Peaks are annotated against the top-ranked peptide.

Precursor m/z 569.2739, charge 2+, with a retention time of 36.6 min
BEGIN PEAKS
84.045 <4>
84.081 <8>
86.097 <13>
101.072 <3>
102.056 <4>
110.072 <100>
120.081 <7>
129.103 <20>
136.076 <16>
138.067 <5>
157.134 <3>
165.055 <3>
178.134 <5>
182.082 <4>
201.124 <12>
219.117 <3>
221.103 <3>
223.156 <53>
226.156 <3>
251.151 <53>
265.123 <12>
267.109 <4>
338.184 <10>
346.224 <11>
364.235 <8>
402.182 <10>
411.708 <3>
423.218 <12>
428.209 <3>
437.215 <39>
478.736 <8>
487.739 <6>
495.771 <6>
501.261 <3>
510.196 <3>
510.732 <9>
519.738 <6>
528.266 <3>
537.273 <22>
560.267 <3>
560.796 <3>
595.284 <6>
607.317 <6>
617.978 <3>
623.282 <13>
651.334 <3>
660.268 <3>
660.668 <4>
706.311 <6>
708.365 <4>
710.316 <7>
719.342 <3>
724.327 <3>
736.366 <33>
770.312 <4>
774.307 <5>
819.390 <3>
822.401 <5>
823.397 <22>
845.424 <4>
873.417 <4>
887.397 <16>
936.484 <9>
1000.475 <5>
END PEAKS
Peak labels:
265.123 → y2
402.182 → y3
660.268 → y5
774.307 → y6
887.397 → y7
1000.475 → y8
251.151 → b2
364.235 → b3
607.317 → b5
736.366 → b6
873.417 → b7
437.215 → b7(2+)
510.732 → b8(2+)
201.124 → y2-CH4SO
338.184 → y3-CH4SO
710.316 → y6-CH4SO
823.397 → y7-CH4SO
936.484 → y8-CH4SO
346.224 → b3-H2O
719.342 → b6-NH3
428.209 → b7-H2O(2+)
223.156 → a2
708.365 → a6
845.424 → a7
537.273 → p-CH4SO(2+)
560.267 → p-H2O(2+)
267.109 → internal-EH
510.196 → internal-NEEH
84.045 → E-H2O immonium
86.097 → L/I immonium
102.056 → E immonium
110.072 → H immonium
Candidate: HLINEEHM[+15.9949]V - secure, 99%
Modifications: oxidation on M8
Mass error: +4.2 ppm
Share of listed intensity explained: 73%
Cleavages seen: 8 of 8
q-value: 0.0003
Source protein: U3 small nucleolar RNA-interacting protein 2 (RRP9, O43818)
Taxon: Homo sapiens
Measured neutral mass: 1136.533 Da

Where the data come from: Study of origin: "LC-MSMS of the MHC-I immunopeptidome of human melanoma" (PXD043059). The sample under study is from Homo sapiens. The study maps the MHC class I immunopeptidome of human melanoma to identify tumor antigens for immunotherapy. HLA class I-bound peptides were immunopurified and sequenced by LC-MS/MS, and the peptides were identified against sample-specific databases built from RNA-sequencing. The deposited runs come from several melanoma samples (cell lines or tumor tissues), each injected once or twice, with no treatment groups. Conditions of this sample: extract: MHC class I immunoprecipitated peptides. Data were acquired on peptides that had not been treated with a protease. MS used: orbitrap.